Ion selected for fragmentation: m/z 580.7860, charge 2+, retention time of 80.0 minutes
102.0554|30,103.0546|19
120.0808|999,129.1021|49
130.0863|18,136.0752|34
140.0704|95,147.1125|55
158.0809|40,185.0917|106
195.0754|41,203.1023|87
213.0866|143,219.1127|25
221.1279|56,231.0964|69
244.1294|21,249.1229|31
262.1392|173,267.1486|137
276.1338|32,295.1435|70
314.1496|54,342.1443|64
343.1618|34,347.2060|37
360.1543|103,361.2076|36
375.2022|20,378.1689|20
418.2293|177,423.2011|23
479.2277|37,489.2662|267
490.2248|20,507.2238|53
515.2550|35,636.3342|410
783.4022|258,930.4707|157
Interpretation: ETFFFAGVDK (99%)
PTMs: none
Chemical formula: C56H77N11O16
Calculated monoisotopic mass: 1159.5550 Da
Error: +2.1 ppm
Observed mass: 1159.557 Da
Marked peaks: 102.0554 -> a1; 120.0808 -> immonium F; 129.1021 -> y1-H2O; 130.0863 -> y1-NH3; 147.1125 -> y1; 203.1023 -> a2; 213.0866 -> b2-H2O; 219.1127 -> FA internal; 221.1279 -> TF-CO internal; 231.0964 -> b2; 244.1294 -> y2-H2O; 249.1229 -> TF internal; 262.1392 -> y2; 267.1486 -> FF-CO internal; 276.1338 -> FAG internal; 295.1435 -> FF internal; 343.1618 -> AGVD internal; 360.1543 -> b3-H2O; 361.2076 -> y3; 375.2022 -> FAGV internal; 378.1689 -> b3; 418.2293 -> y4; 423.2011 -> FFAG internal; 489.2662 -> y5; 507.2238 -> b4-H2O; 636.3342 -> y6; 783.4022 -> y7; 930.4707 -> y8

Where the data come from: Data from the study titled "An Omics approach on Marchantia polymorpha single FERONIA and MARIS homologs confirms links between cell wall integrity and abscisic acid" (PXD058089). organism=Marchantia polymorpha. The sample: run type: fraction series; material: thallus with rhizoids; pooled conditions: Tak-1, Tak-2, Mpfer-1, Mpmri-1; extract: strong cation exchange fractionation; fraction: SCX fraction 6. The peptides result from digestion with trypsin. MS/MS on Q Exactive Plus, fragmentation by HCD.